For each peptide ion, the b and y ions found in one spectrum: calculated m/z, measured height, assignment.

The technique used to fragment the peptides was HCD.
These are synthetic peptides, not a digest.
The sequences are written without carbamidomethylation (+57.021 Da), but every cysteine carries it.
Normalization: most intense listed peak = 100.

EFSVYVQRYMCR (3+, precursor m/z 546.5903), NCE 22
[277.118,3] [b2]; [393.181,3] [y5^2];
[457.210,13] [y6^2]; [506.744,27] [y7^2];
[588.276,100] [y8^2]; [637.810,14] [y9^2];
[681.326,44] [y10^2]; [754.860,1] [y11^2]

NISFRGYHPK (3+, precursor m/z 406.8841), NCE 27
[147.113,8] [y1]; [191.116,3] [y3^2];
[228.134,4] [b2]; [244.166,37] [y2];
[315.166,1] [b3]; [379.209,1] [y6^2];
[452.743,15] [y7^2]; [488.243,2] [b8^2];
[496.259,100] [y8^2]; [544.288,1] [y4];
[552.801,12] [y9^2]; [601.309,3] [y5];
[838.421,1] [b7]

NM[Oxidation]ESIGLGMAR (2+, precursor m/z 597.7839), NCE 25
[175.119,5] [y1]; [246.156,8] [y2];
[262.086,53] [b2]; [359.207,1] [y7^2];
[377.197,4] [y3]; [391.128,21] [b3];
[434.218,39] [y4]; [467.245,1] [y9^2];
[478.160,14] [b4]; [540.762,11] [y10^2];
[547.302,12] [y5]; [591.244,4] [b5];
[604.324,100] [y6]; [648.266,3] [b6];
[717.408,28] [y7]; [761.350,4] [b7];
[804.440,51] [y8]; [818.371,1] [b8];
[933.482,67] [y9]; [949.412,1] [b9];
[1020.449,1] [b10]; [1080.518,1] [y10]

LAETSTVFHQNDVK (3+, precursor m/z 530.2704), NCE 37
[147.113,100] [y1]; [185.128,71] [b2];
[246.181,80] [y2]; [314.171,10] [b3];
[361.208,7] [y3]; [370.688,6] [y6^2];
[444.222,15] [y7^2]; [475.251,17] [y4];
[544.280,7] [y9^2]; [587.796,12] [y10^2];
[603.310,29] [y5]; [638.320,15] [y11^2];
[702.841,8] [y12^2]; [738.360,6] [y13^2];
[740.369,56] [y6]; [887.437,56] [y7];
[986.494,19] [b9]; [986.505,19] [y8];
[1087.553,10] [y9]; [1174.585,16] [y10]

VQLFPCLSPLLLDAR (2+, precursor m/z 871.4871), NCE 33
[175.119,3] [y1]; [228.134,71] [b2];
[246.156,19] [y2]; [341.218,50] [b3];
[361.183,3] [y3]; [474.267,2] [y4];
[488.287,3] [b4]; [587.351,2] [y5];
[627.847,12] [y11^2]; [701.382,5] [y12^2];
[797.488,15] [y7]; [884.520,16] [y8];
[997.604,9] [y9]; [1157.635,8] [y10];
[1254.688,100] [y11]; [1401.756,12] [y12];
[1514.840,6] [y13]

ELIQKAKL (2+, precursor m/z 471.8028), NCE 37
[132.102,34] [y1]; [243.134,91] [b2];
[260.197,81] [y2]; [294.197,5] [y5^2];
[331.234,57] [y3]; [350.739,15] [y6^2];
[406.255,20] [b7^2]; [407.281,4] [y7^2];
[459.329,100] [y4]; [484.277,2] [b4];
[587.388,72] [y5]; [612.372,1] [b5];
[683.409,7] [b6]; [700.472,56] [y6];
[811.504,7] [b7]; [813.556,3] [y7]

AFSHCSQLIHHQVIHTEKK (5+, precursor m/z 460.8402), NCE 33
[147.113,95] [y1]; [219.113,35] [b2];
[275.208,75] [y2]; [321.682,49] [y5^2];
[373.880,11] [y9^3]; [404.250,25] [y3];
[419.567,39] [y10^3]; [505.298,80] [y4];
[560.317,100] [y9^2]; [619.997,49] [y15^3];
[628.847,75] [y10^2]; [642.357,99] [y5];
[665.683,29] [y16^3]; [685.389,22] [y11^2];
[741.931,29] [y12^2]; [755.441,33] [y6];
[854.509,32] [y7]; [982.568,21] [y8]

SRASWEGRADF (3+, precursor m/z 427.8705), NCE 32
[166.086,41] [y1]; [244.140,14] [b2];
[283.140,22] [y5^2]; [315.178,10] [b3];
[402.210,57] [b4]; [465.731,8] [b8^2];
[558.763,37] [b10^2]; [565.273,100] [y5];
[588.289,49] [b5]; [694.315,56] [y6];
[717.331,6] [b6]

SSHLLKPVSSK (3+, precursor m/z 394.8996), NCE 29
[147.113,11] [y1]; [175.071,10] [b2];
[234.145,8] [y2]; [259.153,100] [y5^2];
[312.130,45] [b3]; [321.177,47] [y3];
[323.200,7] [y6^2]; [333.700,4] [b6^2];
[379.742,4] [y7^2]; [382.227,7] [b7^2];
[420.245,24] [y4]; [425.214,69] [b4];
[431.761,6] [b8^2]; [436.284,16] [y8^2];
[475.277,3] [b9^2]; [504.814,38] [y9^2];
[517.298,98] [y5]; [538.298,34] [b5];
[548.330,14] [y10^2]; [645.393,8] [y6];
[666.393,5] [b6]; [758.477,8] [y7];
[871.561,4] [y8]

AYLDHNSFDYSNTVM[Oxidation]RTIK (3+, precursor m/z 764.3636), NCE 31
[147.113,54] [y1]; [235.108,100] [b2];
[260.197,13] [y2]; [332.694,3] [y5^2];
[348.192,7] [b3]; [382.228,5] [y6^2];
[432.752,12] [y7^2]; [463.219,6] [b4];
[489.774,17] [y8^2]; [517.346,13] [y4];
[532.228,25] [b9^2]; [533.290,13] [y9^2];
[600.278,29] [b5]; [613.759,9] [b10^2];
[614.821,42] [y10^2]; [657.275,7] [b11^2];
[664.381,24] [y5]; [714.321,31] [b6];
[745.869,7] [y12^2]; [763.449,24] [y6];
[789.385,24] [y13^2]; [801.353,18] [b7];
[846.406,38] [y14^2]; [864.497,20] [y7];
[914.936,45] [y15^2]; [948.421,13] [b8];
[965.923,4] [b16^2]; [972.449,42] [y16^2];
[978.540,16] [y8]; [1016.447,12] [b17^2];
[1028.991,29] [y17^2]; [1063.448,79] [b9];
[1072.989,4] [b18^2]; [1226.511,20] [b10];
[1313.543,9] [b11]; [1427.586,4] [b12]

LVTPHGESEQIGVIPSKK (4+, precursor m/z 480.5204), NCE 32
[147.113,11] [y1]; [213.160,21] [b2];
[230.150,8] [y4^2]; [275.208,7] [y2];
[286.692,6] [y5^2]; [314.207,3] [b3];
[362.240,6] [y3]; [364.737,6] [y7^2];
[421.279,2] [y8^2]; [459.293,100] [y4];
[475.733,5] [b9^2]; [503.607,3] [y14^3];
[535.958,2] [y15^3]; [539.762,12] [b10^2];
[569.641,1] [y16^3]; [572.377,24] [y5];
[596.304,1] [b11^2]; [602.663,1] [y17^3];
[624.815,4] [b12^2]; [671.445,9] [y6];
[686.378,2] [y13^2]; [728.466,49] [y7];
[734.383,2] [b7]; [754.907,2] [y14^2];
[803.433,3] [y15^2]; [821.415,1] [b8];
[841.551,9] [y8]; [950.458,5] [b9];
[1078.516,8] [b10]; [1248.622,5] [b12]

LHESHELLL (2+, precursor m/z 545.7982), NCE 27
[132.102,5] [y1]; [245.186,18] [y2];
[251.150,16] [b2]; [302.646,3] [b5^2];
[358.270,1] [y3]; [367.167,60] [b6^2];
[380.193,4] [b3]; [423.709,100] [b7^2];
[467.225,2] [b4]; [480.251,38] [b8^2];
[489.256,15] [y8^2]; [604.284,4] [b5];
[624.372,1] [y5]; [711.404,2] [y6];
[733.326,25] [b6]; [840.446,8] [y7];
[846.410,37] [b7]; [959.495,8] [b8];
[977.505,2] [y8]

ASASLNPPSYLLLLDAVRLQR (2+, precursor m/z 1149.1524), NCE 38
[159.076,12] [b2]; [175.119,32] [y1];
[230.114,5] [b3]; [303.178,4] [y2];
[317.146,24] [b4]; [416.262,11] [y3];
[430.230,5] [b5]; [544.273,7] [b6];
[641.325,4] [b7]; [742.468,63] [y6];
[828.993,17] [y14^2]; [857.495,7] [y7];
[877.520,100] [y15^2]; [934.541,11] [y16^2];
[991.083,6] [y17^2]; [1083.663,8] [y9];
[1196.747,7] [y10]; [1656.979,7] [y14];
[1754.032,12] [y15]